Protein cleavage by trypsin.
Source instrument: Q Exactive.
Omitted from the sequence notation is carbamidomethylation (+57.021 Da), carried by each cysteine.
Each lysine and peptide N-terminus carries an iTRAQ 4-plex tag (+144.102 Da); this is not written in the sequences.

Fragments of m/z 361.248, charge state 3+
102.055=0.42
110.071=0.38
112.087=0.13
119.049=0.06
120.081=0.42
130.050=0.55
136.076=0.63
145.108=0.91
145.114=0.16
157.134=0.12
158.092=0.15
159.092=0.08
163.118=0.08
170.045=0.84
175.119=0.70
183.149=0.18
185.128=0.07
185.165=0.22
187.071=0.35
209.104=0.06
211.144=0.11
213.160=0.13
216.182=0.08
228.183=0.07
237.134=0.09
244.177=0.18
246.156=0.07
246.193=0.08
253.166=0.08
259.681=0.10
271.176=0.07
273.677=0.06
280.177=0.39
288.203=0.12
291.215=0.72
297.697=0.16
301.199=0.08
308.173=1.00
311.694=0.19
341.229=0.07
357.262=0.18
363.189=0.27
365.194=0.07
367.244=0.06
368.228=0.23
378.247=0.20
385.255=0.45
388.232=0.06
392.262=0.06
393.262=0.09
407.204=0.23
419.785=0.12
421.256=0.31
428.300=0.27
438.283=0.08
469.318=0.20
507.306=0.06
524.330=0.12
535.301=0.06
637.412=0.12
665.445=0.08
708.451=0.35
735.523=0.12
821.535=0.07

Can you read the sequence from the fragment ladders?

The neutral mass is 1080.722 Da for the 3+ precursor at m/z 361.248.

Series: y; read from: C-terminus; start: water plus a proton (19.018):
y1 175.119: +156.101 = R
y2 288.203: +113.084 = L/I
y3 385.255: +97.052 = P
Last y ion to MH+: 696.47 = a gap (residues unknown)

Starting from a proton (1.007), the b series reads from the N-terminus:
b1 244.177: +243.170 = V with the terminal +144.10
b2 357.262: +113.085 = L/I
b3 428.300: +71.038 = A

From b 428.300, y 385.255 and the neutral mass: 269.18 = perhaps L/I + R (order unknown)

So far the sequence reads VLA<gap 269.18>PLR, with masses in place of the unread parts. Read L as L or I.

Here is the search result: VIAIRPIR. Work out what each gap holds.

Gap 269.18 -> IR (269.185)
Total: 1080.725 Da calculated, 1080.722 Da from the precursor.

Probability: 99%
Identified fragments:
m/z 112.087: R-NH3 immonium
m/z 145.108: whole tag
m/z 158.092: y1-NH3
m/z 175.119: y1
m/z 216.182: a1
m/z 244.177: b1
m/z 271.176: y2-NH3
m/z 288.203: y2
m/z 341.229: internal AIR
m/z 357.262: b2
m/z 367.244: y3-H2O
m/z 368.228: y3-NH3
m/z 385.255: y3
m/z 419.785: y7++
m/z 428.300: b3
m/z 438.283: internal AIRP
m/z 524.330: y4-NH3
m/z 637.412: y5-NH3
m/z 708.451: y6-NH3
m/z 821.535: y7-NH3